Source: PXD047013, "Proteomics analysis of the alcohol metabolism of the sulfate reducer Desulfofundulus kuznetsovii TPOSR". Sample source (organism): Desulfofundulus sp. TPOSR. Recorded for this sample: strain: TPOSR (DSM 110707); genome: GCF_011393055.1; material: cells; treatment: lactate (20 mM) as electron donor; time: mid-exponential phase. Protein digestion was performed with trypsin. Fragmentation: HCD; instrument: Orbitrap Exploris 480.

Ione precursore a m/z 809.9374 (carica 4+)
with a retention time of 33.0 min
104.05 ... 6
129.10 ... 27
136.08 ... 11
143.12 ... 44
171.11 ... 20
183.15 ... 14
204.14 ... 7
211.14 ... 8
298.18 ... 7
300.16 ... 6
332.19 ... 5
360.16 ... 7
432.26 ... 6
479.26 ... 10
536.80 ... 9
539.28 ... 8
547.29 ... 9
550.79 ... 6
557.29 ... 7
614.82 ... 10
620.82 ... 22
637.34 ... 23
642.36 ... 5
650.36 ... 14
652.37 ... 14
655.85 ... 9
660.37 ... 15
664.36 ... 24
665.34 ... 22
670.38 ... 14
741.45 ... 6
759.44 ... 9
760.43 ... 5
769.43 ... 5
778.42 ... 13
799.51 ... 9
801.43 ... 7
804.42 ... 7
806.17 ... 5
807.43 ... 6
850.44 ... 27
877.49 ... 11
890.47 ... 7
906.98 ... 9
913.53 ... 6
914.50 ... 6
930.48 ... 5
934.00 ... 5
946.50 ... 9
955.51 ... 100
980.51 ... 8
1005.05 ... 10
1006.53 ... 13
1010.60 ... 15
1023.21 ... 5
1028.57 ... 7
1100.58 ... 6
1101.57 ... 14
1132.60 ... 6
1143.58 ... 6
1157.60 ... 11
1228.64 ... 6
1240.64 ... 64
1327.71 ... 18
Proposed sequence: GIEDAKKNMIQVPLSGTTIPHEVIGEFGAGK
Confidence in the match: 99%
Chemical formula: C143H234N38O45S; Precursor error: +9.1 ppm; Bonds covered: 16 of 30; Residues whose order the peaks leave open: G1-I2, D4-I10, S15-I19, G25-E26, G28-A29, G30-K31
Assigned peaks:
104.05 ... 6 [immonium M]
129.10 ... 27 [y1-H2O]
136.08 ... 11 [unassigned]
143.12 ... 44 [a2]
171.11 ... 20 [b2]
183.15 ... 14 [int. PL-CO]
204.14 ... 7 [y2]
211.14 ... 8 [int. PL]
298.18 ... 7 [int. PLS]
300.16 ... 6 [b3]
332.19 ... 5 [y4]
360.16 ... 7 [unassigned]
432.26 ... 6 [unassigned]
479.26 ... 10 [y5]
536.80 ... 9 [unassigned]
539.28 ... 8 [unassigned]
547.29 ... 9 [unassigned]
550.79 ... 6 [b10++]
557.29 ... 7 [int. PLSGTT]
614.82 ... 10 [b11++]
620.82 ... 22 [y12++]
637.34 ... 23 [y19+++]
642.36 ... 5 [unassigned]
650.36 ... 14 [unassigned]
652.37 ... 14 [unassigned]
655.85 ... 9 [b12-NH3++]
660.37 ... 15 [unassigned]
664.36 ... 24 [b12++]
665.34 ... 22 [y7]
670.38 ... 14 [unassigned]
741.45 ... 6 [unassigned]
759.44 ... 9 [unassigned]
760.43 ... 5 [unassigned]
769.43 ... 5 [b14++]
778.42 ... 13 [y8]
799.51 ... 9 [unassigned]
801.43 ... 7 [unassigned]
804.42 ... 7 [b15-NH3++]
806.17 ... 5 [unassigned]
807.43 ... 6 [unassigned]
850.44 ... 27 [y17++]
877.49 ... 11 [y9]
890.47 ... 7 [unassigned]
906.98 ... 9 [y18++]
913.53 ... 6 [unassigned]
914.50 ... 6 [unassigned]
930.48 ... 5 [unassigned]
934.00 ... 5 [b18-NH3++]
946.50 ... 9 [y19-H2O++]
955.51 ... 100 [y19++]
980.51 ... 8 [unassigned]
1005.05 ... 10 [y20++]
1006.53 ... 13 [y10]
1010.60 ... 15 [unassigned]
1023.21 ... 5 [unassigned]
1028.57 ... 7 [unassigned]
1100.58 ... 6 [b10]
1101.57 ... 14 [unassigned]
1132.60 ... 6 [unassigned]
1143.58 ... 6 [y11]
1157.60 ... 11 [unassigned]
1228.64 ... 6 [b11]
1240.64 ... 64 [y12]
1327.71 ... 18 [b12]